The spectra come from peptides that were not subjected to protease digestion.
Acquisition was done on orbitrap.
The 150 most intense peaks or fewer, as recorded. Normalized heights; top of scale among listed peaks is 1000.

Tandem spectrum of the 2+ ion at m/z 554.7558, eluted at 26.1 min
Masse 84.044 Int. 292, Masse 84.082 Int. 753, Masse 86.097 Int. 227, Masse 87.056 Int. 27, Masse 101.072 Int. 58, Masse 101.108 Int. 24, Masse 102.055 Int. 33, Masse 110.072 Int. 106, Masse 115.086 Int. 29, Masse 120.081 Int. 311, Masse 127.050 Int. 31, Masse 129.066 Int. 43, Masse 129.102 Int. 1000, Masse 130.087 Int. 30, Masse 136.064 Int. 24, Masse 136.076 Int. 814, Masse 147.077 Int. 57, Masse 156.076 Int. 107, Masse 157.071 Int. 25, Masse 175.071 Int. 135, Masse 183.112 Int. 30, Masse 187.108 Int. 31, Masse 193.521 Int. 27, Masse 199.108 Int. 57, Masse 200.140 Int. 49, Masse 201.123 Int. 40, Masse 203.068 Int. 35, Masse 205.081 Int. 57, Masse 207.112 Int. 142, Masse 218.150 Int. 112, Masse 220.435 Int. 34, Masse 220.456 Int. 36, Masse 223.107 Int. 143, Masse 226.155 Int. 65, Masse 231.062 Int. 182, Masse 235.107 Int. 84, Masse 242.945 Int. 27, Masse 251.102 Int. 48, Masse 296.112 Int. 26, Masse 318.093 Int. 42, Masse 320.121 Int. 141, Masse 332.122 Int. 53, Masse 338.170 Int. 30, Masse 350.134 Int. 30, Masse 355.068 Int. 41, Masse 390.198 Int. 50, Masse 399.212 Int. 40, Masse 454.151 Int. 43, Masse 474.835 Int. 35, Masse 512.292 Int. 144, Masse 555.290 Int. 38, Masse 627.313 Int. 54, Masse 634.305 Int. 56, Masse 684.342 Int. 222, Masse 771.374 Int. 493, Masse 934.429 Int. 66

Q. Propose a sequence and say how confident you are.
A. SSYSGDISRH
How sure: 0.99

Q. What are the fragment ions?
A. 156.076 is y1, 399.212 is y3, 512.292 is y4, 627.313 is y5, 684.342 is y6, 771.374 is y7, 934.429 is y8, 175.071 is b2, 320.121 is b3-H2O, 147.077 is a2, 86.097 is L/I immonium, 110.072 is H immonium, 136.076 is Y immonium

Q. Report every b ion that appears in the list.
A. b2.